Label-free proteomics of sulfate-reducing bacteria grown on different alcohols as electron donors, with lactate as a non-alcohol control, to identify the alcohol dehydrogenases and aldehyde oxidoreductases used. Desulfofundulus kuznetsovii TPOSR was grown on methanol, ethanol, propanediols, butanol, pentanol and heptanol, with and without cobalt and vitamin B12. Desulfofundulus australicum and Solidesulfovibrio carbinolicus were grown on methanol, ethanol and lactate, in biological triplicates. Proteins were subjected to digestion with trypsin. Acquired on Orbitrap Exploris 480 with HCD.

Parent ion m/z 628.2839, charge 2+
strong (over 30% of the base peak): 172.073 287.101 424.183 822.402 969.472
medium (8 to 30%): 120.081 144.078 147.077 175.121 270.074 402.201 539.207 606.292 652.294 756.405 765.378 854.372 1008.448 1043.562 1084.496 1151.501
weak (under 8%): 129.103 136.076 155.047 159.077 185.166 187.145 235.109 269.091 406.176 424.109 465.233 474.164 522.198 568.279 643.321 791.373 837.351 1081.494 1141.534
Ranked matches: {"NGDFGLIDPGTGA with a sodium ion in place of a proton (+21.982 Da) (unlocalised)": "90%"}
Protein match: Ribosome hibernation promoting factor (raiA, A0A4P6HMN9)
Peak labels:
y9: 822.402
y10: 969.472
b2: 172.073
b3: 287.101
b8: 854.372
y7: 652.294
F immonium: 120.081
y2: 147.077
y11: 1084.496
b10: 1008.448
y6: 539.207
y8: 765.378
a2: 144.078
b3-17: 270.074
y5: 402.201
b5-17: 474.164
b2-17: 155.047
b8-17: 837.351
b3-18: 269.091
internal GT: 159.077